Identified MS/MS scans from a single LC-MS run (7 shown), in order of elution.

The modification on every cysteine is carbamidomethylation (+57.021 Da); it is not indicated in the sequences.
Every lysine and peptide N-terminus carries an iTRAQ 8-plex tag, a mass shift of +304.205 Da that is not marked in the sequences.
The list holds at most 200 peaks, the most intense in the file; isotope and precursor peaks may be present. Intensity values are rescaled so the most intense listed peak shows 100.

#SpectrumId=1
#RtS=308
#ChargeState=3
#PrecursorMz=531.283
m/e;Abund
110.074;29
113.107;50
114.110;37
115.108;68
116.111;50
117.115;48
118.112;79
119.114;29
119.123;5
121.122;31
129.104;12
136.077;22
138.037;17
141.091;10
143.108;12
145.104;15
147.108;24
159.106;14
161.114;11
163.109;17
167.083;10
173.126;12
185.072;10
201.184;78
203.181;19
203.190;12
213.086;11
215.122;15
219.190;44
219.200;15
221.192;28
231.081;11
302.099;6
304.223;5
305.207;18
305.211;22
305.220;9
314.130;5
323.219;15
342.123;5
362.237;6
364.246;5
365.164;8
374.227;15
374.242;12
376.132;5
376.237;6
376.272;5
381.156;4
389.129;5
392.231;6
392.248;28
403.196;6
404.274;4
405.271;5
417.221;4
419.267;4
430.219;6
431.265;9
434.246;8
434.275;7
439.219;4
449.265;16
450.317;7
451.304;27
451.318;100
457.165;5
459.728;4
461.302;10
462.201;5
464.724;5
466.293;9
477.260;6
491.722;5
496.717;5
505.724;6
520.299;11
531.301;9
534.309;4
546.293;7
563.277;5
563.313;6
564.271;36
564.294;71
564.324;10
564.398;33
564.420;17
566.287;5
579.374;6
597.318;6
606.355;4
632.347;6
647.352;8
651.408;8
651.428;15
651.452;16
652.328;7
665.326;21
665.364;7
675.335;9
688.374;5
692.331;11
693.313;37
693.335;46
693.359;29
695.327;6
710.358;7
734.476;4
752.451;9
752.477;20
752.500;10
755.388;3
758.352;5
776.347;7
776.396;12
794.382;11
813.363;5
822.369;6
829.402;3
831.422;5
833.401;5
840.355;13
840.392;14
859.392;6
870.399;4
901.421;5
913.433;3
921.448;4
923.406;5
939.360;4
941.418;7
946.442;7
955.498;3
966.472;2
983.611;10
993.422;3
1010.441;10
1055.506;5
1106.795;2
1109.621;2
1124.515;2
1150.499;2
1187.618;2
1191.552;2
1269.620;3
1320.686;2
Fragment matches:
y1 +K 451.318
y2 +L 564.398
y3 +S 651.428
y4 +T 752.477
b1 +S 392.248
b2 +G 449.265
b3 +D 564.294
b4 +E 693.335
b5 +M(ox) 840.355
b6 +T 941.418
y4-H2O 734.476
b3-H2O 546.293
b4-H2O 675.335
b5-H2O 822.369
b6-H2O 923.406
b7-H2O 1010.441
a1 364.246
int GDE 302.099
intact tag 305.211
tag reporter 113.107
tag reporter 114.110
tag reporter 115.108
tag reporter 116.111
tag reporter 117.115
tag reporter 118.112
tag reporter 119.114
tag reporter 119.123
tag reporter 121.122
Best candidate: SGDEM(ox)TSLK - 0.99

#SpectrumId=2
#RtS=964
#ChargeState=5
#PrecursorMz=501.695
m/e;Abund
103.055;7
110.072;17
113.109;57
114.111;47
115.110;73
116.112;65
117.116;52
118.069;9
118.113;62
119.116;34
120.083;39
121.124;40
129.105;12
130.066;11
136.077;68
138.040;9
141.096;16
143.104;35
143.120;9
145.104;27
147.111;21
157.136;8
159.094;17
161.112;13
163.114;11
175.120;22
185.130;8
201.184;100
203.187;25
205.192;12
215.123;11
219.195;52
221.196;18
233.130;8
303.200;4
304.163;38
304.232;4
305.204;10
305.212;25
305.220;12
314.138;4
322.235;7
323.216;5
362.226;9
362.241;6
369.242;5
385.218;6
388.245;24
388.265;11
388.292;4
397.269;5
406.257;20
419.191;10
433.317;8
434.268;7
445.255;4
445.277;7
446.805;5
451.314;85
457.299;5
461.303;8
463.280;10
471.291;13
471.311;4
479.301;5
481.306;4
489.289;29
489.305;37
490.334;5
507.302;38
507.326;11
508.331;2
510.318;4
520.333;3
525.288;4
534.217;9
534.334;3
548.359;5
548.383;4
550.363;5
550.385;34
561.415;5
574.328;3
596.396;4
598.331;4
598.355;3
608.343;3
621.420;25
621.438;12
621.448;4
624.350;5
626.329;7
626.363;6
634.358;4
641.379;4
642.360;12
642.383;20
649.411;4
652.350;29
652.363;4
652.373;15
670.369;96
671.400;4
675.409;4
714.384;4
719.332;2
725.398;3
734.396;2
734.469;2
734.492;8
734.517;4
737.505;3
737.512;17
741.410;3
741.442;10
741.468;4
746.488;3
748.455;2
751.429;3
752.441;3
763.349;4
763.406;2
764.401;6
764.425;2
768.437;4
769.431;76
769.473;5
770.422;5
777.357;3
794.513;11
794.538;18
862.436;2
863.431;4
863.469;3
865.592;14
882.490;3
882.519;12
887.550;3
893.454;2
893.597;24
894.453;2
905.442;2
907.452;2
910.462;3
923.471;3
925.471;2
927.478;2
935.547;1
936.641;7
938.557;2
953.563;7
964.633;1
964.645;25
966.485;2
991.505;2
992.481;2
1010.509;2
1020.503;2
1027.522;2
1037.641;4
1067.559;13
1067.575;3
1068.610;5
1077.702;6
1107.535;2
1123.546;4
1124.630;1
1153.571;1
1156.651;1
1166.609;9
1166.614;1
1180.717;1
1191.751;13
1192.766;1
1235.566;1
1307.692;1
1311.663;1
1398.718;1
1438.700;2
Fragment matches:
y1 +R 175.120
y2 +E 304.163
y3 +D 419.191
y4 +D 534.217
y6 +TK 1067.559
y7 +V 1166.614
y9²⁺ +NF 714.384
b1 +K 737.512
b2 +G 794.538
b3 +V 893.597
b4 +A 964.645
b6 +IN 1191.751
b6²⁺ 596.396
y6-H2O²⁺ 525.288
intact tag 305.212
tag reporter 113.109
tag reporter 114.111
tag reporter 115.110
tag reporter 116.112
tag reporter 117.116
tag reporter 118.113
tag reporter 119.116
Best candidate: KGVAINFVTKDDER - 0.90

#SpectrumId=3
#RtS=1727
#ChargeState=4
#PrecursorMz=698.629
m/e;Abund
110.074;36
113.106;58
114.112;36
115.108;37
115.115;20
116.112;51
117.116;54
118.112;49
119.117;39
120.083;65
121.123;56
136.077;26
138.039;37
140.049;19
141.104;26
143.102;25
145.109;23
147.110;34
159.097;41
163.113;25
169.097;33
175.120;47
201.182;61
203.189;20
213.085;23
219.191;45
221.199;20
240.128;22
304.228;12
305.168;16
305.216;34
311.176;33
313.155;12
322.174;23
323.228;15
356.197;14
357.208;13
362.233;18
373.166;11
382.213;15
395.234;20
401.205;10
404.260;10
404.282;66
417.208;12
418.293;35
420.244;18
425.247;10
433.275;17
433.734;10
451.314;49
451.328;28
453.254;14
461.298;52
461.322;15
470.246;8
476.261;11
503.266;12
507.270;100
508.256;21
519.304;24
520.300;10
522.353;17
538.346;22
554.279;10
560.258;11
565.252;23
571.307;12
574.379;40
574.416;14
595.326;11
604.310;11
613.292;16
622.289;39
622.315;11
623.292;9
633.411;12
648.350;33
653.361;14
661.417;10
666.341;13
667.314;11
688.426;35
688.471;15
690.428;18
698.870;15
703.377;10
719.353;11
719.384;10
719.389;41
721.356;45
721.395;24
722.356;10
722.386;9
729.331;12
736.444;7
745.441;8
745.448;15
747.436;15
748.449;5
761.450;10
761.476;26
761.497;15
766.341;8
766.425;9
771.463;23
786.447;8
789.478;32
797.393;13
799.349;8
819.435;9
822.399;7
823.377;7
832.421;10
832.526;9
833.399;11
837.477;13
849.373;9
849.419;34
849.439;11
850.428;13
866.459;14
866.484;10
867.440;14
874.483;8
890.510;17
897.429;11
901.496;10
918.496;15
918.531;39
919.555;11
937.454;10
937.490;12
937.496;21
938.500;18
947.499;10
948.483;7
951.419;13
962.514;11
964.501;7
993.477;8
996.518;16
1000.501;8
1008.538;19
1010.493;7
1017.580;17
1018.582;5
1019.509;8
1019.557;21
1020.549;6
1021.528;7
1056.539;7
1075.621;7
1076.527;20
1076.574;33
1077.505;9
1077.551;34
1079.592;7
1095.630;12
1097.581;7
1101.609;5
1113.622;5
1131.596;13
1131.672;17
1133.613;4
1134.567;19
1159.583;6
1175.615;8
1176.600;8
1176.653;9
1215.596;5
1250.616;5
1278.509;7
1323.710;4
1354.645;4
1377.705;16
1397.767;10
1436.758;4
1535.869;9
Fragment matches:
y1 +K 451.314
y2 +A 522.353
y5 +PAA 761.476
y6 +A 832.526
b1 +D 420.244
b2 +V 519.304
b3 +E 648.350
b4 +A 719.389
b5 +F 866.459
b6 +A 937.496
b7 +A 1008.538
b13 1436.758
b8-H2O 1077.551
b9-H2O 1134.567
tag reporter 113.106
tag reporter 114.112
tag reporter 115.108
tag reporter 115.115
tag reporter 116.112
tag reporter 117.116
tag reporter 118.112
tag reporter 119.117
b6+i 938.500
Best candidate: DVEAFAASGAAAAAAPAAAAAPAAAK - 0.90

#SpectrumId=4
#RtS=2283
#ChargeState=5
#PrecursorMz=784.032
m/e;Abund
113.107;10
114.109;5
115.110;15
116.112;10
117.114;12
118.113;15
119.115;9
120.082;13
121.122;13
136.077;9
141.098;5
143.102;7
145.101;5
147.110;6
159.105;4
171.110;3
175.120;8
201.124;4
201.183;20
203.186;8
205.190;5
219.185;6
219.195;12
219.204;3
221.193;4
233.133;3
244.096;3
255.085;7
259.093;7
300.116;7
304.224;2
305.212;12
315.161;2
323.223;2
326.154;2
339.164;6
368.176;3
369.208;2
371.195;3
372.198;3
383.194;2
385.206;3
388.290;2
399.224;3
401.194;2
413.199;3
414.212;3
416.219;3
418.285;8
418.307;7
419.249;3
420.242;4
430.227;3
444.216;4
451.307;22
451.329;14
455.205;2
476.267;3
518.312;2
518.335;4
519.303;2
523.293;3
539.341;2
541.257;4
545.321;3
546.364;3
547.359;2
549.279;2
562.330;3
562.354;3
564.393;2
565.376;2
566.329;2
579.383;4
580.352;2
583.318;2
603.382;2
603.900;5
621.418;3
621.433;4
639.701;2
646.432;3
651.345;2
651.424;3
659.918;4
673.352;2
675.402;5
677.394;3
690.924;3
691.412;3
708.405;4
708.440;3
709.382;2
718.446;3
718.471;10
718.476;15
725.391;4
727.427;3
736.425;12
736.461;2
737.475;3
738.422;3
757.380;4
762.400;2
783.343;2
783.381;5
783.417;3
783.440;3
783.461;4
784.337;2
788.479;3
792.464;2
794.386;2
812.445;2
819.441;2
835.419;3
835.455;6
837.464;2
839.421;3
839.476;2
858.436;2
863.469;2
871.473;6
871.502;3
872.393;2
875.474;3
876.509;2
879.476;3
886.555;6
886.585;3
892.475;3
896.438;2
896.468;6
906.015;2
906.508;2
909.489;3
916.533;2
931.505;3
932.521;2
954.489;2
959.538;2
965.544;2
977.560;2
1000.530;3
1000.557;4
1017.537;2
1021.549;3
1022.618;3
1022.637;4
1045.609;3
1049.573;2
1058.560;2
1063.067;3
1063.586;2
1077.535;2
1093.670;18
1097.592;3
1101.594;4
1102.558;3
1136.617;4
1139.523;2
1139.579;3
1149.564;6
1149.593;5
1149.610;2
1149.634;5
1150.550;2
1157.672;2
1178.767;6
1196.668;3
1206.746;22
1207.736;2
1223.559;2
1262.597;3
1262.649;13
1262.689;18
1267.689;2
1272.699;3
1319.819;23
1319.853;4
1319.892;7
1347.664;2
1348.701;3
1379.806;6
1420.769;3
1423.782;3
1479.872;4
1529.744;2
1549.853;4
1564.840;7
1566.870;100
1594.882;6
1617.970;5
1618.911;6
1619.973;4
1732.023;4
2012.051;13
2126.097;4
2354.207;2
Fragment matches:
y1 +K 451.307
y2 +L 564.393
y3 +G 621.433
y4 +P 718.476
y6 +PA 886.555
b1 +N 419.249
b2 +V 518.312
b5 +TTD 835.455
b7²⁺ +IK 690.924
b8 +V 1479.872
b11²⁺ +DTD 906.015
b13 +SN 2012.051
b14²⁺ +L 1063.067
b15²⁺ +F 1136.617
b6-NH3 931.505
b10-H2O²⁺ 839.476
intact tag 305.212
tag reporter 113.107
tag reporter 114.109
tag reporter 115.110
tag reporter 116.112
tag reporter 117.114
tag reporter 118.113
tag reporter 119.115
tag reporter 121.122
Best candidate: NVTTDIKVDTDSNLFTTITVNEPAPGLK - 0.90

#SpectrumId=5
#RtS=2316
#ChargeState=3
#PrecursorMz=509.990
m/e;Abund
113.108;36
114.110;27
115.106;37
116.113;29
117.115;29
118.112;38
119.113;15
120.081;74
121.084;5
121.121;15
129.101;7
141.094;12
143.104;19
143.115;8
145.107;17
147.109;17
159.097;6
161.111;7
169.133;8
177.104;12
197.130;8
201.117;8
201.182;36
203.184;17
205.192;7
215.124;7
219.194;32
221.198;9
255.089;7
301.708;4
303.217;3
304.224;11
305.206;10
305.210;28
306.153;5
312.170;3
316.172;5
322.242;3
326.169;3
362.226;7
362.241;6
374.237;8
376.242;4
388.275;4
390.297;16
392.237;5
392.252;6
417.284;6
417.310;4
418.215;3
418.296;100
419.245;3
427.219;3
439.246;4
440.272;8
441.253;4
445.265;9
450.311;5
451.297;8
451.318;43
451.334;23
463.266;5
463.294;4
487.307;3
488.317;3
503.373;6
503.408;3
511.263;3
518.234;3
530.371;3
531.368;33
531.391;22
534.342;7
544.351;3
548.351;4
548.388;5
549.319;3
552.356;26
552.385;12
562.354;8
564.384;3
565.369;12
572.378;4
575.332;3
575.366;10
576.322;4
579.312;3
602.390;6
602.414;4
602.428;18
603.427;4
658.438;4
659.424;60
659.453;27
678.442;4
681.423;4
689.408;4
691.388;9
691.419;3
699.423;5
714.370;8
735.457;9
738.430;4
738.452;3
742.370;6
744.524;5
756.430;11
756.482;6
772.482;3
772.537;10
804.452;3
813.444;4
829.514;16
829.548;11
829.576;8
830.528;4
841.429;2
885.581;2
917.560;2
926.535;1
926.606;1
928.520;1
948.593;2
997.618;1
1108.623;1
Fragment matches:
y1 +K 451.318
y2 +T 552.356
y3 +F 699.423
b1 +I 418.296
b2 +L 531.391
b3 +A 602.414
b5 +GL 772.537
b6 +G 829.548
y3-H2O 681.423
y4-H2O 738.452
a1 390.297
a5 744.524
intact tag 305.210
tag reporter 113.108
tag reporter 114.110
tag reporter 115.106
tag reporter 116.113
tag reporter 117.115
tag reporter 118.112
tag reporter 119.113
tag reporter 121.121
Best candidate: ILAGLGFTK - 0.99

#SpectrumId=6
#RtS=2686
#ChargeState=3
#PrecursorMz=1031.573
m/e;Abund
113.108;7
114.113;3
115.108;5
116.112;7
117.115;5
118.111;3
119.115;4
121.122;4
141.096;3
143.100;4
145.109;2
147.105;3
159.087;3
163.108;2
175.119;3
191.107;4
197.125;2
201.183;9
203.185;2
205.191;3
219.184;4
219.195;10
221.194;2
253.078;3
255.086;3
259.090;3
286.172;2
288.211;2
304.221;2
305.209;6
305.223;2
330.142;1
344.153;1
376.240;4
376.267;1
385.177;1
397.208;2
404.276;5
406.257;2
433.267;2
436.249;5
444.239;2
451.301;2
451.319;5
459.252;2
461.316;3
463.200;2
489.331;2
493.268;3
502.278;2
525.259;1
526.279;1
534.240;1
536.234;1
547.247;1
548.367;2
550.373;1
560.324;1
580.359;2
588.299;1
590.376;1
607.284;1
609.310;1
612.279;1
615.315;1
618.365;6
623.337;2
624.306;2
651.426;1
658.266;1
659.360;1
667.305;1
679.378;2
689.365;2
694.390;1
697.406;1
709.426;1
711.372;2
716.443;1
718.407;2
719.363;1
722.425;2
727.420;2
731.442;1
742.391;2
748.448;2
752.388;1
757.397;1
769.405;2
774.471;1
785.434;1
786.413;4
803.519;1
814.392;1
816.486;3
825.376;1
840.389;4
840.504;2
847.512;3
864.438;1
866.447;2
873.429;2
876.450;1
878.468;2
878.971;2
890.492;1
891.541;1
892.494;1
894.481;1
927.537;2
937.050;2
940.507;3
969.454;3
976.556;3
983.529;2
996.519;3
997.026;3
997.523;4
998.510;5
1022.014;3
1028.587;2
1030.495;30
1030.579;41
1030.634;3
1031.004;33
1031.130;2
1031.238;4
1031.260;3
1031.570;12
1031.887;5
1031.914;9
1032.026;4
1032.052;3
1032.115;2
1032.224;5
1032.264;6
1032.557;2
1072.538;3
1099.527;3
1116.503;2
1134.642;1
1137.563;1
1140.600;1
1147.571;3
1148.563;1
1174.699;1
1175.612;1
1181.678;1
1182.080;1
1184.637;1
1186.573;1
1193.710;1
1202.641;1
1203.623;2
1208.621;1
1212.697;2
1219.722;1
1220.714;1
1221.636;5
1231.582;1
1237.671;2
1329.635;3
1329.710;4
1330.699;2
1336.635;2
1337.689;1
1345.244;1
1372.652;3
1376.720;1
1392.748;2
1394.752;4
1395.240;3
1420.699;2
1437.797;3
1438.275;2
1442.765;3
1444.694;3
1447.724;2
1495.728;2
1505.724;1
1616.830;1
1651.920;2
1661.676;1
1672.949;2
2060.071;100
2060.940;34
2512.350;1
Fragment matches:
y1 +K 451.319
y2 +E 580.359
y3 +F 727.420
y4 +L 840.504
y5 +S 927.537
y6 +T 1028.587
y8 +LA 1212.697
y11²⁺ +KLD 937.050
y19²⁺ 1345.244
b1 +V 404.276
b5 748.448
b6 +V 847.512
b7 +E 976.556
y3-H2O 709.426
intact tag 305.209
tag reporter 113.108
tag reporter 114.113
tag reporter 115.108
tag reporter 116.112
tag reporter 117.115
tag reporter 118.111
tag reporter 119.115
tag reporter 121.122
Best candidate: VGSSLVEEDKLDLATSLFEK - 0.90

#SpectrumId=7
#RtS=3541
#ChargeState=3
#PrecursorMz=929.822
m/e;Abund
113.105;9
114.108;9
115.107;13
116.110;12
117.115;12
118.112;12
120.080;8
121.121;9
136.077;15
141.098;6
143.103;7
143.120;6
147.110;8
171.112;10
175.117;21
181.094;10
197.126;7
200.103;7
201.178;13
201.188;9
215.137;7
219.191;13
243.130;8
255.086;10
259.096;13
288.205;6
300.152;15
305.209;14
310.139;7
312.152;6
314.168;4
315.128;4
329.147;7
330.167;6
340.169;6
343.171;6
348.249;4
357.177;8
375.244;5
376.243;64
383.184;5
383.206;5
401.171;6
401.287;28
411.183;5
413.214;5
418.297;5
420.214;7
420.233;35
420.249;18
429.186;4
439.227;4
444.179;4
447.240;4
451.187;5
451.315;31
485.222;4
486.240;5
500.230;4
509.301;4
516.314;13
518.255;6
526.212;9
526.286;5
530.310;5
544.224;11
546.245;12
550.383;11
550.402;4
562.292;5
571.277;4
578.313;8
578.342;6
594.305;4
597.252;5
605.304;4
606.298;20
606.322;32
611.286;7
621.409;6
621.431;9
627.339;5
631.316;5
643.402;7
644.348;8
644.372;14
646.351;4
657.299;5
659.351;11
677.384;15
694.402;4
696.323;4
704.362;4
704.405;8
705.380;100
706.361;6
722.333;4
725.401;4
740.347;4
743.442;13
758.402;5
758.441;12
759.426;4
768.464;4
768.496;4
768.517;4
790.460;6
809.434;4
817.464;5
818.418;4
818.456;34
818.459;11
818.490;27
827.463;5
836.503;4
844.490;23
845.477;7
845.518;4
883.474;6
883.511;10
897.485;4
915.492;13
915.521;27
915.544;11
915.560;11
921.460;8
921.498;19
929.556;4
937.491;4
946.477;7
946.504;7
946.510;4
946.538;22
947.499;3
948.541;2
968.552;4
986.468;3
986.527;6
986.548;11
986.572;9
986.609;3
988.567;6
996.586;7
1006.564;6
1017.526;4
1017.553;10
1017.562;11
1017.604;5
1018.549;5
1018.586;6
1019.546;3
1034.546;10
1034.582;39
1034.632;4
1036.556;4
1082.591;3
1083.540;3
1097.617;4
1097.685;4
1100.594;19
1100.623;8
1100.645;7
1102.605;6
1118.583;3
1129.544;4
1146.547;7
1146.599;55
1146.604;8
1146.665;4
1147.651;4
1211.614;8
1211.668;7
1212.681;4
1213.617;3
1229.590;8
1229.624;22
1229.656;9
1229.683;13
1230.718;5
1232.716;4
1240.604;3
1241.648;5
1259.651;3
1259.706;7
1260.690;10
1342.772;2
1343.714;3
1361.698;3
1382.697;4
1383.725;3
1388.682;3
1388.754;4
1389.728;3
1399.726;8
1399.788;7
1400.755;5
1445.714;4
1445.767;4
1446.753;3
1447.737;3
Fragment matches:
y1 +R 175.117
y2 +I 288.205
y3 +L 401.287
y4 +D 516.314
y5 +Q 644.372
y6 +V 743.442
y7 +T 844.490
y8 +A 915.521
y9 +A 986.572
y10 +N 1100.594
y11 +E 1229.656
y13 +GI 1399.726
y17²⁺ 921.498
b1 +D 420.233
b2 +W 606.322
b3 +V 705.380
b4 +I 818.459
b5 +Q 946.538
b6 +A 1017.562
b7 +E 1146.604
b8 +L 1259.706
b9 +E 1388.754
b10 +G 1445.767
y5-NH3 627.339
y7-NH3 827.463
y9-H2O 968.552
y10-H2O 1082.591
y11-H2O 1211.614
a2 578.313
a3 677.384
int LEG 300.152
int AEL 314.168
int ENA 315.128
int QAE 329.147
int IEN 357.177
tag reporter 113.105
tag reporter 114.108
tag reporter 115.107
tag reporter 116.110
tag reporter 117.115
tag reporter 118.112
tag reporter 121.121
Best candidate: DWVIQAELEGIENAATVQDLIR - 0.99

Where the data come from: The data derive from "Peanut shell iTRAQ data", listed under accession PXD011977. Sample: Arachis hypogaea. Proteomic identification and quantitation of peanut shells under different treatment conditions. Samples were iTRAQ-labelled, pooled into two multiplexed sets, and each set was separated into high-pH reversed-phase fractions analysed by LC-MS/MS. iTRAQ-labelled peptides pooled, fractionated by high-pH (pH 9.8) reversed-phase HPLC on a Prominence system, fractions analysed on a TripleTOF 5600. Sample details: run type: fraction series; material: shell; extract: high-pH reversed-phase peptide fraction; itraq channels: mixed treatment conditions. Enzymatic digestion was performed using trypsin. The instrument in this experiment was TripleTOF 5600.